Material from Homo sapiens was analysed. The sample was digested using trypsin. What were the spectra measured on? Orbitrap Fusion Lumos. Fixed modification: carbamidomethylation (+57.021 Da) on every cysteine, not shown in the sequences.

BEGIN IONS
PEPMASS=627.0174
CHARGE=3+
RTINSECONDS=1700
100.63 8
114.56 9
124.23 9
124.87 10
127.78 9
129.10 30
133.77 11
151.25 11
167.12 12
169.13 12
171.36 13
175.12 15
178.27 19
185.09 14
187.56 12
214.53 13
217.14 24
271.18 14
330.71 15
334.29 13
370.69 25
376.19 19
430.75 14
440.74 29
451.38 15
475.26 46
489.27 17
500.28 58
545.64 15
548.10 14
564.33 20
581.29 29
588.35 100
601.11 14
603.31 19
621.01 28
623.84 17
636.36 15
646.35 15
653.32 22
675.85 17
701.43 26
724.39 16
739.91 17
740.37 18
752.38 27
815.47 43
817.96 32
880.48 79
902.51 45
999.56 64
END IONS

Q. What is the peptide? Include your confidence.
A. IMHRDVKPSNILVNSR (almost certain, 99%)

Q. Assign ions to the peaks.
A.
175.12,y1
376.19,y3
475.26,y4
588.35,y5
701.43,y6
815.47,y7
902.51,y8
999.56,y9
500.28,y9 2+
564.33,y10 2+
817.96,y14 2+
545.64,y14 3+
653.32,b5
752.38,b6
880.48,b7
440.74,b7 2+
489.27,b8 2+
646.35,b11 2+
581.29,b10-NH3 2+
217.14,a2
724.39,a6
621.01,parent-H2O 3+
185.09,internal PS